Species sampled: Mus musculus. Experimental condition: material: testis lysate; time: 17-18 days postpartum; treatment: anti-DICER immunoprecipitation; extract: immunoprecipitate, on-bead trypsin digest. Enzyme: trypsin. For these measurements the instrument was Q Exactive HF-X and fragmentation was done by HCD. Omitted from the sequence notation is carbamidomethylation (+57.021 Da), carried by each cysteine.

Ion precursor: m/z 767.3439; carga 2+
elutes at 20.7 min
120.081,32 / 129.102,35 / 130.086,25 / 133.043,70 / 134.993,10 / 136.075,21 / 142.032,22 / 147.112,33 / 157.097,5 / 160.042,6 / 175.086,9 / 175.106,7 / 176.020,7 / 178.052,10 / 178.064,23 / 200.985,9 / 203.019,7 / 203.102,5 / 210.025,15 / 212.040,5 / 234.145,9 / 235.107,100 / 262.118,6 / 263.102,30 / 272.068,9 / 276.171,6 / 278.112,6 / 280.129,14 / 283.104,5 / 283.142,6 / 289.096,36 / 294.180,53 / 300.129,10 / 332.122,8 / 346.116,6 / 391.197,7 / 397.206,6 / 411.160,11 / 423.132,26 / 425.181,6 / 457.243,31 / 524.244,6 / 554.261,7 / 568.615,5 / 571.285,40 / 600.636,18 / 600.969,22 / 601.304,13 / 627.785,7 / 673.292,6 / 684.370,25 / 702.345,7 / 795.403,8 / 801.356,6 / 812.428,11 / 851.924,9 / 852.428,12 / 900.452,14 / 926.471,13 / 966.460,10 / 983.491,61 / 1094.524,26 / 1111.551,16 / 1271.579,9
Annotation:
m/z 120.08: imm F
m/z 129.10: y1-H2O
m/z 130.09: y1-NH3
m/z 133.04: imm C(cam)
m/z 136.08: imm Y
m/z 147.11: y1
m/z 235.11: a2
m/z 263.10: b2
m/z 276.17: y2-H2O
m/z 278.11: internal NY
m/z 289.10: internal CQ
m/z 294.18: y2
m/z 300.13: internal QGN
m/z 346.12: internal CQG
m/z 391.20: internal LNY
m/z 423.13: b3
m/z 425.18: internal NYF
m/z 457.24: y3
m/z 554.26: y4-NH3
m/z 571.29: y4
m/z 627.79: y10-NH3++
m/z 684.37: y5
m/z 795.40: y6-NH3
m/z 812.43: y6
m/z 926.47: y7
m/z 966.46: y8-NH3
m/z 983.49: y8
m/z 1094.52: y9-NH3
m/z 1111.55: y9
m/z 1271.58: y10
Peptide: DFCQGNQLNYFK
P(correct): 99%
Other contenders: n/a
Modified residues: only the fixed ones
Formula: C68H96N18O21S
Theoretical neutral mass: 1532.6718 Da
Error: +0.9 ppm
Cleavages seen: 10 of 11
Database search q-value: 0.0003
Neutral mass: 1532.673 Da
Stretches of unproven order: D1-F2